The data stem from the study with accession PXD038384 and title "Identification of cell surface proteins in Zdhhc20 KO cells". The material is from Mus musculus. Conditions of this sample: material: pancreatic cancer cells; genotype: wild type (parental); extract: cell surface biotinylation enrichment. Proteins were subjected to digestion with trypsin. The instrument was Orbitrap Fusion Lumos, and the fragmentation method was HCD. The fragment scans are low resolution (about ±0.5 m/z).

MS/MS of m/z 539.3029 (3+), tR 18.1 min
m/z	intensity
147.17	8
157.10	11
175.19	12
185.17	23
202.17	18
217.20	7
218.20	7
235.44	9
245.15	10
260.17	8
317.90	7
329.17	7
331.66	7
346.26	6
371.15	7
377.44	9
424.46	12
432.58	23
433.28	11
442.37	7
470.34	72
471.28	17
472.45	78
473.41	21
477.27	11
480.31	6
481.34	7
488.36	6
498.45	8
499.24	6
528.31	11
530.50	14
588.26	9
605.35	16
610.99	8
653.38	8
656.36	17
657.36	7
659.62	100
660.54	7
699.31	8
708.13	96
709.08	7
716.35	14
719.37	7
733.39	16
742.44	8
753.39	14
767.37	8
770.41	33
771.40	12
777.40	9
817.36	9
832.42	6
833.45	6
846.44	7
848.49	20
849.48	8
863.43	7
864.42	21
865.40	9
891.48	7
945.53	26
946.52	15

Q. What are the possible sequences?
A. SNPPTRPLPADPVVR (almost certain)

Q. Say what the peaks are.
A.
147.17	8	?
157.10	11	y1-18
175.19	12	y1
185.17	23	b2-17
202.17	18	b2
217.20	7	?
218.20	7	?
235.44	9	?
245.15	10	?
260.17	8	?
317.90	7	?
329.17	7	?
331.66	7	?
346.26	6	?
371.15	7	?
377.44	9	y7^2
424.46	12	?
432.58	23	b8^2
433.28	11	?
442.37	7	?
470.34	72	y4
471.28	17	y4 isotope
472.45	78	y13^3 or b9-17^2
473.41	21	?
477.27	11	?
480.31	6	b5-17
481.34	7	?
488.36	6	?
498.45	8	?
499.24	6	?
528.31	11	?
530.50	14	?
588.26	9	?
605.35	16	?
610.99	8	y11^2
653.38	8	b6
656.36	17	y6
657.36	7	y6 isotope
659.62	100	y12^2
660.54	7	?
699.31	8	?
708.13	96	y13^2
709.08	7	?
716.35	14	?
719.37	7	?
733.39	16	b7-17
742.44	8	?
753.39	14	y7
767.37	8	?
770.41	33	?
771.40	12	?
777.40	9	?
817.36	9	?
832.42	6	?
833.45	6	?
846.44	7	b8-17
848.49	20	y8-18
849.48	8	?
863.43	7	b8
864.42	21	?
865.40	9	?
891.48	7	?
945.53	26	y9-18
946.52	15	y9-18 isotope

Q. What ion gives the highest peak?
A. That peak, m/z 659.62, is y12^2: the last 12 residues (PTRPLPADPVVR), charge 2+.